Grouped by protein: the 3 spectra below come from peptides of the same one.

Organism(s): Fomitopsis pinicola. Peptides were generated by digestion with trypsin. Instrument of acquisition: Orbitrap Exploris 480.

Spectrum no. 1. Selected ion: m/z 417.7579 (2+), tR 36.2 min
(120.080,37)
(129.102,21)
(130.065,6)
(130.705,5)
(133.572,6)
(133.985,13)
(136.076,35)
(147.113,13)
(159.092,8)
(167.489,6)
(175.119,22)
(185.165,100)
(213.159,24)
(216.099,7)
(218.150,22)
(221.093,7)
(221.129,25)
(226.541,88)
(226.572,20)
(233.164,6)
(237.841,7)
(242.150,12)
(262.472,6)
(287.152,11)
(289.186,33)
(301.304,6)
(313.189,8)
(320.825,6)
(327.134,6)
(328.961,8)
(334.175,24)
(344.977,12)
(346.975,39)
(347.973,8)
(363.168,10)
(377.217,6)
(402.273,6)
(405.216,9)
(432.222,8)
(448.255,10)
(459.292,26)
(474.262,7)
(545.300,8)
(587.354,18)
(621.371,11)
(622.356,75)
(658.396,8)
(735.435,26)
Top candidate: VLYGLAAK [very high, 99%]
Matched peaks:
y1-H2O: 129.102
immonium Y: 136.076
y1: 147.113
a2: 185.165
b2: 213.159
y2: 218.150
int YG: 221.093
int GLA: 242.150
y3: 289.186
int GLAA: 313.189
int LYG: 334.175
y4: 402.273
int YGLA: 405.216
y5: 459.292
y6: 622.356
y7: 735.435

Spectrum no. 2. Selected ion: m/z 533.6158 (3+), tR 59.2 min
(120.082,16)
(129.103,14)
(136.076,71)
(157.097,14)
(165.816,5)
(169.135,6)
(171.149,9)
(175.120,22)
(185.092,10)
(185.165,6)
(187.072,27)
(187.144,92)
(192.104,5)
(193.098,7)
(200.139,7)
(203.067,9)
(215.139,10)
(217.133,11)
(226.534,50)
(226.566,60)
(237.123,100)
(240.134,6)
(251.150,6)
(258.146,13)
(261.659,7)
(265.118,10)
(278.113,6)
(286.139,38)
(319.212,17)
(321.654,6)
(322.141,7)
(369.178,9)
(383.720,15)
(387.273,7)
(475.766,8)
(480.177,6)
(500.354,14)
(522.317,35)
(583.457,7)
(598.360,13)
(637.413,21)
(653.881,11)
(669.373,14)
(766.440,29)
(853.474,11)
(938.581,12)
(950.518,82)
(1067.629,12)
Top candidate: TYGEVVPSPFPHIR [very high, 99%]
Matched peaks:
immonium F: 120.082
immonium Y: 136.076
int PS-CO: 157.097
y1: 175.120
int PS: 185.092
int GE: 187.072
a2: 237.123
int HI: 251.150
y4++: 261.659
b2: 265.118
int GEV: 286.139
b3: 322.141
y6++: 383.720
y8++: 475.766
y4: 522.317
y5: 669.373
y6: 766.440
y7: 853.474
y8: 950.518

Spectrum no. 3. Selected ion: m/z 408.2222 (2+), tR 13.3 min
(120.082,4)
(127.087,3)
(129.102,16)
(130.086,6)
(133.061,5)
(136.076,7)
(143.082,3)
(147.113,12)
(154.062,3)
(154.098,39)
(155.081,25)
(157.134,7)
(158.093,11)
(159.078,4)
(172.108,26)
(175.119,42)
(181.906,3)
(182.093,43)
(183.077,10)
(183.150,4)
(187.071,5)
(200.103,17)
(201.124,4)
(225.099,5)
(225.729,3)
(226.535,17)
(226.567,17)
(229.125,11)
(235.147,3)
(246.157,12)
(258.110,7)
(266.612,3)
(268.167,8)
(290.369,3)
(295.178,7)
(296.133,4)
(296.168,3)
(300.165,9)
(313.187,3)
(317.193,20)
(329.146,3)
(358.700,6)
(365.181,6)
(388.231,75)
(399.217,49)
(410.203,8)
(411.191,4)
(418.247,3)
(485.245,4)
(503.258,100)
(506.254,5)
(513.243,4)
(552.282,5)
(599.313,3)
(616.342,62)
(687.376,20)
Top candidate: QAIDAAAR [very high, 99%]
Matched peaks:
int AA: 143.082
y1-NH3: 158.093
int DA-CO: 159.078
a2: 172.108
y1: 175.119
b2-H2O: 182.093
b2-NH3: 183.077
int DA: 187.071
b2: 200.103
y2: 246.157
int DAA: 258.110
b3-H2O: 295.178
y3-NH3: 300.165
b3: 313.187
y3: 317.193
int DAAA: 329.146
y4: 388.231
precursor-H2O++: 399.217
b4-H2O: 410.203
b4-NH3: 411.191
y5-H2O: 485.245
y5: 503.258
b6-H2O: 552.282
y6-NH3: 599.313
y6: 616.342
y7: 687.376

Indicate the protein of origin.
Succinate-semialdehyde dehydrogenase (FOMPIDRAFT_1024502, S8FKC8, Fomitopsis schrenkii).

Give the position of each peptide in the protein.
QAIDAAAR (94-101), TYGEVVPSPFPHIR (168-181), VLYGLAAK (284-291).

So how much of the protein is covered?
30 of its 526 residues (6%).